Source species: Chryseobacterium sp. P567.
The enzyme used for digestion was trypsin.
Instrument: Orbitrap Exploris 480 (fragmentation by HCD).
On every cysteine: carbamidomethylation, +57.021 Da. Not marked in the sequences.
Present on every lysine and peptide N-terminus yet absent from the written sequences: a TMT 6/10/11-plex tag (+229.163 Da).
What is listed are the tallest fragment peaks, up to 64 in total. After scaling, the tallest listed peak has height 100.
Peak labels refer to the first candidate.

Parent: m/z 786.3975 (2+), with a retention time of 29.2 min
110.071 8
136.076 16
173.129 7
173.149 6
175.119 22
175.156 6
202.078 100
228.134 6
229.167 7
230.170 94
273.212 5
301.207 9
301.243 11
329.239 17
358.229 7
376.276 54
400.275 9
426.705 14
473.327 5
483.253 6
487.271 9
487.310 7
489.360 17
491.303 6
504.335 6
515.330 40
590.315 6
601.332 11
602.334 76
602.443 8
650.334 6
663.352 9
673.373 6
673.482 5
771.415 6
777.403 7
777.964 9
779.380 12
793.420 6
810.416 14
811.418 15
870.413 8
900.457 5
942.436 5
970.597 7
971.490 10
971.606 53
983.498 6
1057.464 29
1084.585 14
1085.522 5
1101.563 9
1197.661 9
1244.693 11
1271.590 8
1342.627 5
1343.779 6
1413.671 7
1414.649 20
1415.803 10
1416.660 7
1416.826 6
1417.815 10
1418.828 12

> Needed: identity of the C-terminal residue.
Residue: arginine (R).

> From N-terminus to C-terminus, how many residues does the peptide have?
11 amino acid residues.

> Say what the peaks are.
136.076 immonium Y
175.119 y1
230.170 cleaved tag
273.212 a1
301.207 b1
358.229 b2
487.271 b3
515.330 y4
650.334 b4
779.380 b5
793.420 y6
942.436 b6
1057.464 b7
1085.522 y8
1271.590 y10

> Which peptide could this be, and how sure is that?
AGEYEYDINIR
How sure: 0.99
Alternative assignments: none

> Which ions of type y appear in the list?
y1, y4, y6, y8 and y10.

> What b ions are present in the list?
b1, b2, b3, b4, b5, b6 and b7.